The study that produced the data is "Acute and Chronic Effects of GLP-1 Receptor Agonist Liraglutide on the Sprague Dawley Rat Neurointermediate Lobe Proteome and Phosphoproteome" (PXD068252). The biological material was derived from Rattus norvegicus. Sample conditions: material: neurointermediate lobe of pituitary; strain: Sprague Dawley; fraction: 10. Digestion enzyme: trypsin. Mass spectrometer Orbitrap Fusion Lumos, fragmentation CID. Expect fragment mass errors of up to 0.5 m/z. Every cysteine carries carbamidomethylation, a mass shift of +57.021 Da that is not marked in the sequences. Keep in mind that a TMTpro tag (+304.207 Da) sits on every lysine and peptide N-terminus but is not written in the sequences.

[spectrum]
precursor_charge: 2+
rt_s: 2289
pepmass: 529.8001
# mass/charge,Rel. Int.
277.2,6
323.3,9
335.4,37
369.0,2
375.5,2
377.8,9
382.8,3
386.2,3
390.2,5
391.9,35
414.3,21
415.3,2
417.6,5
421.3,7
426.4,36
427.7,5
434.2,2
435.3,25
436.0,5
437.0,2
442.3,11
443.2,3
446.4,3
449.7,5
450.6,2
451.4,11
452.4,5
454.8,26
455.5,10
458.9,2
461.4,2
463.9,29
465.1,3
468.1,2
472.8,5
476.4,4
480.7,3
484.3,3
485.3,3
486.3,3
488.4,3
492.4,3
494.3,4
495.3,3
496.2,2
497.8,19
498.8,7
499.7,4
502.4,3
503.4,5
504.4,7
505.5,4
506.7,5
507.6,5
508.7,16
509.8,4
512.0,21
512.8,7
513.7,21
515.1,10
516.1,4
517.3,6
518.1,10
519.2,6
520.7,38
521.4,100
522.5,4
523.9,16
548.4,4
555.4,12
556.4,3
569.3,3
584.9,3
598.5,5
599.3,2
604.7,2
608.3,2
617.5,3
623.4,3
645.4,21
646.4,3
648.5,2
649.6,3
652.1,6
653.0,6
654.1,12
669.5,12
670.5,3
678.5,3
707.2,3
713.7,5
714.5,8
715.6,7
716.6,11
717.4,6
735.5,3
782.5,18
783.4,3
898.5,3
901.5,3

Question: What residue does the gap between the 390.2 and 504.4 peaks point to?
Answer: The distance between the peaks is 114.2, which fits the residue mass of asparagine (N), 114.0.

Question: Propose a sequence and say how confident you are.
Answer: HLNLSGN (95%)

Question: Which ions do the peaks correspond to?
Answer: 277.2 = y3 | 390.2 = y4 | 391.9 = b4++ | 414.3 = a1 | 435.3 = b5++ | 442.3 = b1 | 443.2 = b1 iso1 | 463.9 = b6++ | 504.4 = y5 | 520.7 = parent-H2O++ | 555.4 = b2 | 556.4 = b2 iso1 | 669.5 = b3 | 670.5 = b3 iso1 | 782.5 = b4 | 783.4 = b4 iso1

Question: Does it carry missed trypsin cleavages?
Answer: No missed sites.

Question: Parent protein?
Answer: Acidic leucine-rich nuclear phosphoprotein 32 family member A (Anp32a, P49911), residues 92 to 98; the same sequence is also encoded elsewhere (other genes: 2).

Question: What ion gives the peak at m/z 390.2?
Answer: The ion observed at m/z 390.2 is y4. It represents the last 4 residues (LSGN), charge 1+.